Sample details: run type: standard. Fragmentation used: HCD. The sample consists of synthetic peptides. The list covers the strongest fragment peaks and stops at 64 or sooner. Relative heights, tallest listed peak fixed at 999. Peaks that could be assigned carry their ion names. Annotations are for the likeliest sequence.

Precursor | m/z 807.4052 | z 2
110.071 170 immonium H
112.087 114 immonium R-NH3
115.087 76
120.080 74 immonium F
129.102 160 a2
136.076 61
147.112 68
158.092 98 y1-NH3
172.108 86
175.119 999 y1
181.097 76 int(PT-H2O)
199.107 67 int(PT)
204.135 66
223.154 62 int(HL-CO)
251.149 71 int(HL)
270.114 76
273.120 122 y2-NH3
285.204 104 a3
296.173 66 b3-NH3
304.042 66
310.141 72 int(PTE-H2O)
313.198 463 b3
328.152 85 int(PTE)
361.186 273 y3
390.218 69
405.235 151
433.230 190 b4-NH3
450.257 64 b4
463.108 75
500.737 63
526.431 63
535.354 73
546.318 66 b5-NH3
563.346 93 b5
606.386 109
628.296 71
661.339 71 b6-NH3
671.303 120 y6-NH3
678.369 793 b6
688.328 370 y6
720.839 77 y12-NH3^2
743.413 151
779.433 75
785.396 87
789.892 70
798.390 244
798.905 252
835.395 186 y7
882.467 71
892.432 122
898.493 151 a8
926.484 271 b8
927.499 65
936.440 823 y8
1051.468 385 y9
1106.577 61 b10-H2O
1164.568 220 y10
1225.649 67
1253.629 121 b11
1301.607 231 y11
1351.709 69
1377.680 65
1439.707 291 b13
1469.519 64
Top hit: VGRHLDTFPTEADR
Posterior probability: 99%
Other candidates: none
Modifications: none
Molecular formula: C69H108N22O23
Theoretical neutral mass: 1612.7958 Da
Precursor mass error: +0.0 ppm
Bond coverage: 8 of 13
Observed mass: 1612.796 Da
Residues whose order the peaks leave open: V1-R3, P9-E11, A12-D13